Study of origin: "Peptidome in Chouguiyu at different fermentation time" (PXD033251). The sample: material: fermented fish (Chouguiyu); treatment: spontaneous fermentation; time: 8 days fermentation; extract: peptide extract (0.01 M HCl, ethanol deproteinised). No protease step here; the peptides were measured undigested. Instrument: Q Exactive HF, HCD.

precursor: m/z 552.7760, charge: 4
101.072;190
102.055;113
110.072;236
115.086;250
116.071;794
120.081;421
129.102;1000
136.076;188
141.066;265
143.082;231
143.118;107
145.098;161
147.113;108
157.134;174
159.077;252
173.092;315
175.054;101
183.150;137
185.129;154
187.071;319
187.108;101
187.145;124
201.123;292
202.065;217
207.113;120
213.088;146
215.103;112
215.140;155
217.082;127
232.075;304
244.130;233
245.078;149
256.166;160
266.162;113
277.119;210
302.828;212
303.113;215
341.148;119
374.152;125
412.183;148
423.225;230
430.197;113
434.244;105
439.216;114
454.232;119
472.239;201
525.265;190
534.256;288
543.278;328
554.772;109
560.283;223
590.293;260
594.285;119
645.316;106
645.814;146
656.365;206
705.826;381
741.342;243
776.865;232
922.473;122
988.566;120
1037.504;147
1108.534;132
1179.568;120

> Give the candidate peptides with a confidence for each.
{"ADITAALAACQAADSFKHKEF": "99%"}

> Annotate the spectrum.
y(3): 423.225
y(4): 560.283
y(7): 922.473
y(8): 1037.504
y(9): 1108.534
y(9)^2: 554.772
y(10): 1179.568
y(10)^2: 590.293
y(12)^2: 705.826
y(13)^2: 741.342
y(14)^2: 776.865
b(2): 187.071
b(5): 472.239
b(6): 543.278
b(7): 656.365
y(2)-H2O: 277.119
y(11)-H2O^2: 645.316
y(11)-NH3^2: 645.814
b(5)-H2O: 454.232
b(6)-H2O: 525.265
a(2): 159.077
internal-TAA: 244.130
internal-AAL: 256.166
internal-ACQ: 303.113
internal-AACQ: 374.152
imm Q: 101.072
imm E: 102.055
imm H: 110.072
imm F: 120.081

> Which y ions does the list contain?
y3, y4, y7, y8, y9, y10, y12, y13 and y14.